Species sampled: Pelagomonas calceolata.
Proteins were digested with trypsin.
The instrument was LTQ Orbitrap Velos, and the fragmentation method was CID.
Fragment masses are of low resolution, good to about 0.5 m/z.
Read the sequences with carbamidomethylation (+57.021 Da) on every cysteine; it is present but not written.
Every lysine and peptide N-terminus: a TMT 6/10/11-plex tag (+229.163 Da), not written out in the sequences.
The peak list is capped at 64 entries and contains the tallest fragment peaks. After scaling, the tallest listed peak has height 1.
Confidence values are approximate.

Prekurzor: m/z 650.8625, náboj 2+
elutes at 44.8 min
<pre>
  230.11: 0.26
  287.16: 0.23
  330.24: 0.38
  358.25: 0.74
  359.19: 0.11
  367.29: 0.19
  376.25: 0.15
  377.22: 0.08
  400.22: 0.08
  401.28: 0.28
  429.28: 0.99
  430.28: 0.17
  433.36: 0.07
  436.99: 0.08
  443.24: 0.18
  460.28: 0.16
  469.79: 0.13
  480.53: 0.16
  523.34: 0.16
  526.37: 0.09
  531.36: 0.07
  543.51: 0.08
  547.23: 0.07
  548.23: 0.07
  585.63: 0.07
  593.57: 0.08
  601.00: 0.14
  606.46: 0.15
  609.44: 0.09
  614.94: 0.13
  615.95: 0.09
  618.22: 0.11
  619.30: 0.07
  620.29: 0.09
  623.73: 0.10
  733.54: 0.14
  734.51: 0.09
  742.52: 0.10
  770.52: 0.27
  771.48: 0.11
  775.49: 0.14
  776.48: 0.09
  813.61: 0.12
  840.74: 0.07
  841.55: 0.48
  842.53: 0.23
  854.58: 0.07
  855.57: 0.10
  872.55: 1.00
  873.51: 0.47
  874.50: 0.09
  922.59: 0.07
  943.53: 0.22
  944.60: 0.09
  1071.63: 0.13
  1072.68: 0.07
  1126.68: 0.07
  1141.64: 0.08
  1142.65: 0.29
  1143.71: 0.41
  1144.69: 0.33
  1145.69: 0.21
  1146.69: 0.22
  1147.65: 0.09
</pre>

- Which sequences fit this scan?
  GAAPPFAPTSR
Assignment confidence: 0.99
Not ruled out: none in contention

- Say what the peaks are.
  287.16 is b1 | 330.24 is a2 | 358.25 is b2 | 359.19 is b2 M+1 | 401.28 is a3 | 429.28 is b3 | 430.28 is b3 M+1 | 436.99 is y8²⁺ | 443.24 is y4-NH3 | 460.28 is y4 | 526.37 is b4 | 531.36 is y5 | 742.52 is a6 | 770.52 is b6 | 771.48 is b6 M+1 | 775.49 is y7 | 776.48 is y7 M+1 | 841.55 is b7 | 842.53 is b7 M+1 | 854.58 is y8-H2O | 872.55 is y8 | 873.51 is y8 M+1 | 943.53 is y9 | 944.60 is y9 M+1 | 1126.68 is b10

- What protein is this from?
  Uncharacterized protein (PECAL_4P07020, A0A8J2STP2), residues 587 to 597.